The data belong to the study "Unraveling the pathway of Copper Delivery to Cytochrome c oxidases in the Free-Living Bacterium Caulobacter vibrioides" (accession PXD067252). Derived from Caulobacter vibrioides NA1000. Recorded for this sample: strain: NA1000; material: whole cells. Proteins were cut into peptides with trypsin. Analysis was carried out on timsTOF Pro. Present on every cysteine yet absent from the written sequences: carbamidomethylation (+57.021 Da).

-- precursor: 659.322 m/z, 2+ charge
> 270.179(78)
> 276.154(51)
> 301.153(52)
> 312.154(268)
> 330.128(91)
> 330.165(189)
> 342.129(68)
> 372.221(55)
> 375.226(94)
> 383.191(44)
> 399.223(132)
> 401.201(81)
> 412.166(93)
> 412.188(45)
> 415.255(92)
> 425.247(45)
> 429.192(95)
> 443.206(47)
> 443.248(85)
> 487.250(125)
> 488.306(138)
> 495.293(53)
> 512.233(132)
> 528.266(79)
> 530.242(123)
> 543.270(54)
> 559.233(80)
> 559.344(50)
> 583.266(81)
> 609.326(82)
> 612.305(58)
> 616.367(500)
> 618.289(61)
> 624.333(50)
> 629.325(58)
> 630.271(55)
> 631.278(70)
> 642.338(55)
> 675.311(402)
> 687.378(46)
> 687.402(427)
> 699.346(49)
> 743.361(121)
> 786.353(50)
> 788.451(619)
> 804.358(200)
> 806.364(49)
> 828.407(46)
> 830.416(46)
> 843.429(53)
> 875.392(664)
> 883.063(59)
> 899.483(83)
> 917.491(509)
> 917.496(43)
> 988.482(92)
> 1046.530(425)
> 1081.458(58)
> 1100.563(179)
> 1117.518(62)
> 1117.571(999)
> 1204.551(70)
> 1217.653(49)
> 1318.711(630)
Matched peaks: b3-H2O = 312.154, b3 = 330.165, y3 = 372.221, internal SEIA = 401.201, a4 = 415.255, y8-H2O++ = 429.192, b4 = 443.248, y4 = 487.250, y5 = 618.289, y6 = 675.311, y7 = 804.358, y8 = 875.392, y9 = 988.482, y10 = 1117.518, y11 = 1204.551
ID: LSEIAEGMDQPK, probability 0.99
Calculated monoisotopic mass: 1316.6282 Da
Protein's organism: Caulobacter vibrioides
Probably co-isolated: VVAEETAGAIVEK, charge 2, m/z 658.36; its peaks: b3 = 270.179, y2 = 276.154, b4 = 399.223, y4 = 488.306, b5 = 528.266, y5 = 559.344, y6 = 616.367, y7 = 687.402, y8 = 788.451, b9 = 828.407, y9 = 917.491, y10 = 1046.530, y11 = 1117.571